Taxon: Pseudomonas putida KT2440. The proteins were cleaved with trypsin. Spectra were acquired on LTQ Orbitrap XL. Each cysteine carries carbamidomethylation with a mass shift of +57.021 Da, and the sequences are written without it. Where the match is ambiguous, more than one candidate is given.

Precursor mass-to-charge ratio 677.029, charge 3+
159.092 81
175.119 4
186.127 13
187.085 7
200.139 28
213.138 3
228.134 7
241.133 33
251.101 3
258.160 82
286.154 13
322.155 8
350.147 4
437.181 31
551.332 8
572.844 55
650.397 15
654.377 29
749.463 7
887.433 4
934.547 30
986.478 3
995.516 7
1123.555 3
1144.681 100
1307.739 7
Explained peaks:
y1 +R: 175.119
y4 +TFK: 551.332
y5 +V: 650.397
y6 +V: 749.463
y8 +GQ: 934.547
y10 +PL: 1144.681
y10^2+: 572.844
y11 +Y: 1307.739
y11^2+: 654.377
b2 +WV: 286.154
a2: 258.160
internal QV-CO: 200.139
internal QV: 228.134
internal SY: 251.101
internal YW-CO: 322.155
internal YW: 350.147
internal SYW: 437.181
imm(W): 159.092
ID: WVSYWYPLGQVVTFKR (0.99)
Modified residues: none; Calculated monoisotopic mass: 2028.0622 Da; Matched intensity: 87%; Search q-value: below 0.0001; From protein: RNA pyrophosphohydrolase (rppH, Q88CN4); Location: 126-141; Order taken from the database: W1-V2, S3-W5, P7-L8, G9-Q10, T13-K15